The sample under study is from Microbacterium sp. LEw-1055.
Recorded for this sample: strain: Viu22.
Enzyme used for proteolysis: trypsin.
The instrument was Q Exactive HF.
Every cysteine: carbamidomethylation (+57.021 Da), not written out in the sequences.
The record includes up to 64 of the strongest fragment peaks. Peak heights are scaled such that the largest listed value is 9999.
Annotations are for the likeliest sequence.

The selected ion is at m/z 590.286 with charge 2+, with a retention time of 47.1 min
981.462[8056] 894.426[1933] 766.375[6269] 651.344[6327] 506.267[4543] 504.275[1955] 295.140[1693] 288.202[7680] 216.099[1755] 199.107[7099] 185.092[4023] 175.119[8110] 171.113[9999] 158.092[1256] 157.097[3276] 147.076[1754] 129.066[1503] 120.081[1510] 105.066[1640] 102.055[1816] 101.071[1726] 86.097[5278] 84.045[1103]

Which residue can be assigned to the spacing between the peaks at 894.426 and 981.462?
The gap equals 87.036 and corresponds to serine (S), which has a residue mass of 87.032.

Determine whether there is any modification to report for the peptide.
Modifications to report: none.

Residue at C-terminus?
Arginine, i.e. R.

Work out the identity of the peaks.
y(1) +R	175.119
y(2) +I	288.202
y(4) +SE	504.275
y(5) +F	651.344
y(6) +D	766.375
y(7) +Q	894.426
y(8) +S	981.462
b(2) +TP	199.107
y(1)-NH3	158.092
a(2)	171.113
int PS-CO	157.097
int PS	185.092
int SQ	216.099
imm(E-H2O)	84.045
imm(L/I)	86.097
imm(Q)	101.071
imm(E)	102.055
imm(F)	120.081

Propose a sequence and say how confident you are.
TPSQDFSEIR
P(correct): 0.99

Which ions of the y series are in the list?
y1, y2, y4, y5, y6, y7 and y8.

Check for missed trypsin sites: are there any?
It has none.